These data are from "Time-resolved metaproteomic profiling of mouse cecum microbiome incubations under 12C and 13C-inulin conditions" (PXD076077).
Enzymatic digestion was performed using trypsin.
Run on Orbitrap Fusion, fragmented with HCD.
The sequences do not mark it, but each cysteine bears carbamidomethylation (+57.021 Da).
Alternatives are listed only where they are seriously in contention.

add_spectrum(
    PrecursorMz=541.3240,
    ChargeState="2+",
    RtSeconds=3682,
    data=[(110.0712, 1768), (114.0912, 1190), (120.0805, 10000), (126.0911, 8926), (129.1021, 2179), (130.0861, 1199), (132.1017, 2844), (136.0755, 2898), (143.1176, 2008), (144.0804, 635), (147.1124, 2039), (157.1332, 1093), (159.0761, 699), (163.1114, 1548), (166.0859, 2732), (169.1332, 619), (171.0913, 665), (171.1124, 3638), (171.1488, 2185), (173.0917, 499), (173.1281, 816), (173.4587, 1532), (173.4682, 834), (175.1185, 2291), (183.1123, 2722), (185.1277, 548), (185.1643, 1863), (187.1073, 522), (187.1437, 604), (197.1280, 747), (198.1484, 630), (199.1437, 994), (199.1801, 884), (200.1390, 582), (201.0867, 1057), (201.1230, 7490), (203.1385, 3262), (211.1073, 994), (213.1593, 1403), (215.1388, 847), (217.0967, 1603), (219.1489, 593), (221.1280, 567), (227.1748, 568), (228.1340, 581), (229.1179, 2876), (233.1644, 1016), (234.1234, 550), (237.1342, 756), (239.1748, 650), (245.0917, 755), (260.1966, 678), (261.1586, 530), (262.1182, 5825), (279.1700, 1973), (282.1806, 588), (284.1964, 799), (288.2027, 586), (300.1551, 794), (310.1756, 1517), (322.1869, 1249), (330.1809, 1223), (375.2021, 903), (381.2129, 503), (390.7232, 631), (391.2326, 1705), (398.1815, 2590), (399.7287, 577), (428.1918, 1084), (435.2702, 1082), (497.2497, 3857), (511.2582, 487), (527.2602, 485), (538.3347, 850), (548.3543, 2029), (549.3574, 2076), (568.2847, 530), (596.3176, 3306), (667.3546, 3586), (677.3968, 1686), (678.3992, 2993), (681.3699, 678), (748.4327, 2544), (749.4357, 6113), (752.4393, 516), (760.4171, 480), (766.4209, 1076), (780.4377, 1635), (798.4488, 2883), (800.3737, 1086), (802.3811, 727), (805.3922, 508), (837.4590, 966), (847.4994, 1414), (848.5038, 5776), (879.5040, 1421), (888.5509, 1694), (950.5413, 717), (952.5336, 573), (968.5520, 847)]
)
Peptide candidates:
1. LGLPYHVVAL - very high
PTMs: none
Theoretical neutral mass: 1080.6332 Da
Precursor error: +0.3 ppm
Share of listed intensity explained: 18%
Backbone bonds with an ion: 8 of 9
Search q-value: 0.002
Neutral mass: 1080.633 Da
Cleavage: one end was not made by the enzyme
Annotated peaks:
* 110.0712 = Imm-H
* 114.0912 = y1-18
* 132.1017 = y1
* 136.0755 = Imm-Y
* 143.1176 = a2
* 171.1124 = b2
* 185.1277 = y2-18
* 203.1385 = y2
* 284.1964 = b3
* 390.7232 = b7^2
* 399.7287 = y7^2
* 538.3347 = y5
* 681.3699 = b6
* 752.4393 = a7
* 780.4377 = b7
* 798.4488 = y7
* 879.5040 = b8
* 950.5413 = b9
* 968.5520 = y9